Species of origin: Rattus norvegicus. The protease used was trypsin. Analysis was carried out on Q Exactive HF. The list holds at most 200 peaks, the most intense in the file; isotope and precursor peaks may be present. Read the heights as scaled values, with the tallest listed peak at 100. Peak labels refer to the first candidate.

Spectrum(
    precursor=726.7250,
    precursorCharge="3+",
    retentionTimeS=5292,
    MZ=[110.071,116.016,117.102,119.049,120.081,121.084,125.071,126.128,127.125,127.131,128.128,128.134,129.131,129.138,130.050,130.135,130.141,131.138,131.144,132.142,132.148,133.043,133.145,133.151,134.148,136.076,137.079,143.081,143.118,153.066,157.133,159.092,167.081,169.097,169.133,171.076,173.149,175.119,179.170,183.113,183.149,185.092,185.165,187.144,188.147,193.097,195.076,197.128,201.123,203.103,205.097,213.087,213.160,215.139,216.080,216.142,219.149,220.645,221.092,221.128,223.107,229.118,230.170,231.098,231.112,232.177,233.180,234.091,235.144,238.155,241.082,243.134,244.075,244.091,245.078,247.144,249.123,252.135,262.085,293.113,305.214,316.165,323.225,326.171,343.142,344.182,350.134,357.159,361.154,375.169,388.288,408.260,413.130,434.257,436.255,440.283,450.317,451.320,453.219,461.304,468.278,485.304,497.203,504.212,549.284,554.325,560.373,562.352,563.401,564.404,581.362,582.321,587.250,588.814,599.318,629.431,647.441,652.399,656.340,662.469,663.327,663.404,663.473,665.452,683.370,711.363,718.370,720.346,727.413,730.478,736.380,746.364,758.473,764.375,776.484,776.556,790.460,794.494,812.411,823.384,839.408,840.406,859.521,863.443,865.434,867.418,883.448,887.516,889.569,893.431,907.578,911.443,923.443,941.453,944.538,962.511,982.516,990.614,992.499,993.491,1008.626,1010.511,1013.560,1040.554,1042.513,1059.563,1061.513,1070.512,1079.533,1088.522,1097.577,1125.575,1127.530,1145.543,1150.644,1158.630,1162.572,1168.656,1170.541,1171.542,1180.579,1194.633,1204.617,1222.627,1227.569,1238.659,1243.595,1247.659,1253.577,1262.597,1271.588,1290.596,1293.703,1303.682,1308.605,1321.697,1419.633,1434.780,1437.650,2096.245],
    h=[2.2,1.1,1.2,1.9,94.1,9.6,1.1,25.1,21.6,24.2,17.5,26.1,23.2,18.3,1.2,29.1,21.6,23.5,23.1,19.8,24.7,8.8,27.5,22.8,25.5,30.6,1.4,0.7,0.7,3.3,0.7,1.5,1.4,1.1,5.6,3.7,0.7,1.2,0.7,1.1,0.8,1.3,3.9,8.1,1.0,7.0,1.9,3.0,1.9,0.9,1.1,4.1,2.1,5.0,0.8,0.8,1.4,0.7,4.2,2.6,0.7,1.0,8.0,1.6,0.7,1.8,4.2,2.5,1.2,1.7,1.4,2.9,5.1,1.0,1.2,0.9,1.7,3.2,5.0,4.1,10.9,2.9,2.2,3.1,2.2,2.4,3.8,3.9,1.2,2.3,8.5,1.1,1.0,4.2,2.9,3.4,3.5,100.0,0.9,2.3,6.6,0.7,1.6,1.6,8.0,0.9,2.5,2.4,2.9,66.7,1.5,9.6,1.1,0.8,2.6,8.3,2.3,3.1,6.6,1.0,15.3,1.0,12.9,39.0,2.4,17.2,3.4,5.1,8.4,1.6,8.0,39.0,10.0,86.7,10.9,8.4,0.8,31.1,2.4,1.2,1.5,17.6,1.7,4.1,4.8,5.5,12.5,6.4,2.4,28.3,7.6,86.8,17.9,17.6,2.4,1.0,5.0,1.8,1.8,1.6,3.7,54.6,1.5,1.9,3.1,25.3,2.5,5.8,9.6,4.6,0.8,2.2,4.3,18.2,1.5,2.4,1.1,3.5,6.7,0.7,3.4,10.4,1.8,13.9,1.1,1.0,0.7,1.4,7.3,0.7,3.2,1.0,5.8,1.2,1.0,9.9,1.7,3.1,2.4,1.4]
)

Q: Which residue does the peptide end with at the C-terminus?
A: The residue is lysine (K).

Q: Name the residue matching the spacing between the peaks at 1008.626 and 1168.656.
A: The interval measures 160.030 and matches cysteine (C) with carbamidomethylation, residue mass 160.031.

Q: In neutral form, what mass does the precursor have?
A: 2177.153 Da, the result of (m/z minus 1.00728) times 3.

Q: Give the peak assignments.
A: 120.081 = immonium F | 121.084 = immonium F M+1 | 126.128 = reporter ion | 127.125 = reporter ion | 127.131 = reporter ion | 128.128 = reporter ion | 128.134 = reporter ion | 129.131 = reporter ion | 129.138 = reporter ion | 130.135 = reporter ion | 130.141 = reporter ion | 131.138 = reporter ion | 131.144 = reporter ion | 132.142 = reporter ion | 132.148 = reporter ion | 133.043 = immonium C(cam) | 133.145 = reporter ion | 133.151 = reporter ion | 134.148 = reporter ion | 187.144 = internal TL-CO | 188.147 = internal TL-CO M+1 | 197.128 = internal TL-H2O | 203.103 = internal ET-CO | 213.087 = internal ET-H2O | 215.139 = internal TL | 216.142 = internal TL M+1 | 219.149 = internal FV-CO | 221.128 = internal TF-CO | 231.098 = internal ET | 231.112 = internal TF-H2O | 234.091 = internal C(+57.02)T-CO | 243.134 = internal LE | 244.075 = internal C(+57.02)T-H2O | 245.078 = internal C(+57.02)T-H2O M+1 | 247.144 = internal FV | 249.123 = internal TF | 262.085 = internal C(+57.02)T | 305.214 = tag ion | 326.171 = internal TLE-H2O | 343.142 = internal VC(+57.02)T-H2O | 344.182 = internal TLE | 357.159 = internal C(+57.02)TL-H2O | 361.154 = internal VC(+57.02)T | 375.169 = internal C(+57.02)TL | 434.257 = b_1 | 451.320 = y_1 | 504.212 = internal C(+57.02)TLE | 549.284 = b_2 | 564.404 = y_2 | 647.441 = y_3-H2O | 663.327 = b_3 | 665.452 = y_3 | 736.380 = a_4 | 746.364 = b_4-H2O | 764.375 = b_4 | 776.484 = y_4-H2O | 794.494 = y_4 | 883.448 = a_5 | 889.569 = y_5-H2O | 893.431 = b_5-H2O | 907.578 = y_5 | 911.443 = b_5 | 982.516 = a_6 | 990.614 = y_6-H2O | 992.499 = b_6-H2O | 1008.626 = y_6 | 1010.511 = b_6 | 1150.644 = y_7-H2O | 1168.656 = y_7 | 1170.541 = b_7 | 1171.542 = b_7 M+1 | 1243.595 = a_8 | 1253.577 = b_8-H2O | 1271.588 = b_8

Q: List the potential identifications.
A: (+304.21)-EDNTFVC(+57.02)TLETLK(+304.21)
P(correct): 99%

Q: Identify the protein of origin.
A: Potassium channel tetramerization domain containing 4 (Kctd4, D3ZXL9), residues 212 to 224.

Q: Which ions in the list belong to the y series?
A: y1, y2, y3, y4, y5, y6 and y7.

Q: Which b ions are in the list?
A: b1, b2, b3, b4, b5, b6, b7 and b8.